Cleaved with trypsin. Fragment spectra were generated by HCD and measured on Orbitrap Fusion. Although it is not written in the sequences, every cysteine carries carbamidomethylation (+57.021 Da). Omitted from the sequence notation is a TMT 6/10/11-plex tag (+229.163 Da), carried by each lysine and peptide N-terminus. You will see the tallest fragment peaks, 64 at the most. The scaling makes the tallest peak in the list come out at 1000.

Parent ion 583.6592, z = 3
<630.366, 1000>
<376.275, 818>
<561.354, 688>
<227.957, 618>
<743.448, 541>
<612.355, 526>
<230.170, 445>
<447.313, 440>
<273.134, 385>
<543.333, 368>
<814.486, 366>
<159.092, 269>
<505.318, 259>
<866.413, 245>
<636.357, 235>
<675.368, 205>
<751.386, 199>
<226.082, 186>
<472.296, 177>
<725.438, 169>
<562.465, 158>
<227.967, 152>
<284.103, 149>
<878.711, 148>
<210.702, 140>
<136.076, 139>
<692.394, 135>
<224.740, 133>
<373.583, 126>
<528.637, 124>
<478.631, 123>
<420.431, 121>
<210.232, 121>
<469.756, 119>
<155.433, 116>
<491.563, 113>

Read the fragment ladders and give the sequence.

Neutral precursor mass: 1747.956 Da, from m/z 583.6592 at charge 3+.

y series (read from the C-terminus; start 19.018, water plus a proton):
y1 376.275: +357.257 = K(+229.16)
y2 447.313: +71.038 = A
y3 561.354: +114.041 = N
y4 692.394: +131.040 = M
Gap between the last y ion and the whole peptide (MH+): 1056.57 = a gap, left open

Starting from a proton (1.007), the b series reads from the N-terminus:
b2 472.296: +471.289 = possibly E + L/I, after taking off the terminal +229.16
b3 543.333: +71.037 = A
b4 630.366: +87.033 = S
b5 743.448: +113.082 = L/I
b6 814.486: +71.038 = A

Between the cleavages of b 814.486 and y 692.394, by the precursor mass: 243.09 = possibly D + Q, or E + N, or G + W

Result: [gap 471.289]ASLA[gap 243.09]MNAK, incomplete where a mass is shown. Read L as L or I.

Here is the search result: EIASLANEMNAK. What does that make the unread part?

Gap 471.289 -> (tmt)-EI (471.290)
Gap 243.09 -> NE (243.086)
The peptide's calculated mass is 1747.954 Da.

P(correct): 0.99
Ions assigned: b4 at 630.366, y1 at 376.275, y3 at 561.354, b5 at 743.448, b4-H2O at 612.355, cleaved tag at 230.170, y2 at 447.313, b3 at 543.333, b6 at 814.486, y4-NH3 at 675.368, b2 at 472.296, b5-H2O at 725.438, y4 at 692.394